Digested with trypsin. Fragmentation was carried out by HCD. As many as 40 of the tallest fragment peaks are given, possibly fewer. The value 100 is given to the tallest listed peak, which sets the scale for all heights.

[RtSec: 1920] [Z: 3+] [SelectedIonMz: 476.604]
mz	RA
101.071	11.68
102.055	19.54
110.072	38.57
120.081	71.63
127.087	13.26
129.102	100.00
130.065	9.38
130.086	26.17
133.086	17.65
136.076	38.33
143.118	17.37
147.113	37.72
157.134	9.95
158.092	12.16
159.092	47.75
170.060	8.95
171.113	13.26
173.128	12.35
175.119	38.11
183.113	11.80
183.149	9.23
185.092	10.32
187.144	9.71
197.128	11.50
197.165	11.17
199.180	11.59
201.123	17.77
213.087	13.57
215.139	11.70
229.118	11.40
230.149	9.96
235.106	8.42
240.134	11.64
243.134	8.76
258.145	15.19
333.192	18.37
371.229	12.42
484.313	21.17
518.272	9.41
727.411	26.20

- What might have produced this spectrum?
  1) KELLVGGNVNAWK	99%

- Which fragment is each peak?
  102.055 [immonium E] | 129.102 [y1-H2O] | 130.086 [y1-NH3] | 147.113 [y1] | 159.092 [immonium W] | 230.149 [a2] | 240.134 [b2-H2O] | 258.145 [b2] | 333.192 [y2] | 371.229 [b3] | 484.313 [b4] | 518.272 [y4]

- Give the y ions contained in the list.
  y1, y2 and y4.

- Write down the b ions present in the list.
  b2, b3 and b4.

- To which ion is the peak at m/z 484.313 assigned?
  You are looking at b4 at m/z 484.313, which corresponds to the first 4 residues (KELL), charge 1+.

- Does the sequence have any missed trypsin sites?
  1, namely after K1.